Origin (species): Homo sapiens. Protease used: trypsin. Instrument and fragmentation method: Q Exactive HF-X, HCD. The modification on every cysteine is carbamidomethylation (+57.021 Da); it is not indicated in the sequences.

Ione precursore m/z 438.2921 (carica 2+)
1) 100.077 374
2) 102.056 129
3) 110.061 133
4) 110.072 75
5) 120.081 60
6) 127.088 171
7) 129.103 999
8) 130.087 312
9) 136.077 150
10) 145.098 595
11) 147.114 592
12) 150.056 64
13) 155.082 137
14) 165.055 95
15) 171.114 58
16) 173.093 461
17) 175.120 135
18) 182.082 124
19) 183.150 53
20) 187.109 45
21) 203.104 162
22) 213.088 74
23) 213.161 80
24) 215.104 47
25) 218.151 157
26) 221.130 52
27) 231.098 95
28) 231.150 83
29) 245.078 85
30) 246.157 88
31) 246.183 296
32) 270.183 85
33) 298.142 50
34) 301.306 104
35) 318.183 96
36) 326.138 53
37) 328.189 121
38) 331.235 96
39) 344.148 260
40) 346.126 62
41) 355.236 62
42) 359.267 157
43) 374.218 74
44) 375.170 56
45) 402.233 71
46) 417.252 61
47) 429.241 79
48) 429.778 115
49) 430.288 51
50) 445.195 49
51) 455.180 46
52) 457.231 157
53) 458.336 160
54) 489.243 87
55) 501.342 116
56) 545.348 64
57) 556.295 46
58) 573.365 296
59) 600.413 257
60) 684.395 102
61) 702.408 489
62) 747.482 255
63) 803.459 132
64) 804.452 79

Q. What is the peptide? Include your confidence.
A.
  KFVAVLAK 99%

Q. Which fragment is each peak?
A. 147.114 -> y1 +K | 218.151 -> y2 +A | 331.235 -> y3 +L | 501.342 -> y5 +AV | 600.413 -> y6 +V | 747.482 -> y7 +F | 545.348 -> b5 | 129.103 -> y1-H2O | 130.087 -> y1-NH3 | 429.778 -> p-NH3++ | 270.183 -> VAV internal | 318.183 -> FVA internal | 355.236 -> AVLA internal | 417.252 -> FVAV internal | 120.081 -> immonium F
Likely also present: ATEDVLVK [z=2] - 173.093 -> b2 | 246.183 -> y2 | 359.267 -> y3 | 458.336 -> y4 | 573.365 -> y5 | 702.408 -> y6 | 803.459 -> y7